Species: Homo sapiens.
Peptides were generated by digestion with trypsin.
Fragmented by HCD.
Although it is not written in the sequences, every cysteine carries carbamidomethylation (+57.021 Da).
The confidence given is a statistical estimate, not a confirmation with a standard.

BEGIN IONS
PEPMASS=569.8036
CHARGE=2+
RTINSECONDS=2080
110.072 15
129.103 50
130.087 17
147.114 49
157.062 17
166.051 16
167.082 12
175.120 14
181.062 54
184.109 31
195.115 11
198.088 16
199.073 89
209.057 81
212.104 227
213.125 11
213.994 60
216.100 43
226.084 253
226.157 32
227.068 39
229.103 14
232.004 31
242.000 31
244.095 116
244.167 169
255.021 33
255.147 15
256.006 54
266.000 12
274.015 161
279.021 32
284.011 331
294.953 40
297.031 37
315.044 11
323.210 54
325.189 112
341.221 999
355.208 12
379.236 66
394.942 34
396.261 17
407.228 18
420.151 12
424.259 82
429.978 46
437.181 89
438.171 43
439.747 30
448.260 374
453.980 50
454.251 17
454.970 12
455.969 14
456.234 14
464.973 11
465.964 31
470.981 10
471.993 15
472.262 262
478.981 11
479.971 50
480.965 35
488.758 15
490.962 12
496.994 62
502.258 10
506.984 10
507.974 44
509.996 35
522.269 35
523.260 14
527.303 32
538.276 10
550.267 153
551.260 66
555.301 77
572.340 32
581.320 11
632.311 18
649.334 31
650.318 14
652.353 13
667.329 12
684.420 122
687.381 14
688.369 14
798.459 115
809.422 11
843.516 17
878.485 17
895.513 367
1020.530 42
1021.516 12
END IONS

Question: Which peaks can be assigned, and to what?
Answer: y1 +K (147.114), y2 +P (244.167), y3 +P (341.221), y4 +M (472.262), y6 +LV (684.420), y7 +N (798.459), y8 +P (895.513), y8^2 (448.260), b2 +EN (244.095), y1-18 (129.103), y1-17 (130.087), y2-18 (226.157), y3-18 (323.210), y4-18 (454.251), y8-17 (878.485), y8-17^2 (439.747), b2-18 (226.084), b2-17 (227.068), b4-18 (437.181), b5-18 (550.267), b6-18 (649.334), b6-17 (650.318), a2 (216.100), int(NP-28) (184.109), int(PP) (195.115), int(NP) (212.104), int(MP) (229.103), int(PNL) (325.189), int(PNLV) (424.259), int(PNLVM) (555.301), int(PNLVMP) (652.353)

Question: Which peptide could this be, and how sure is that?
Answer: ENPNLVMPPK
How sure: 0.99

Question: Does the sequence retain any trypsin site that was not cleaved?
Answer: No.

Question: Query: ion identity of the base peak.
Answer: The ion observed at m/z 341.221 is y3. It represents the last 3 residues (PPK), charge 1+.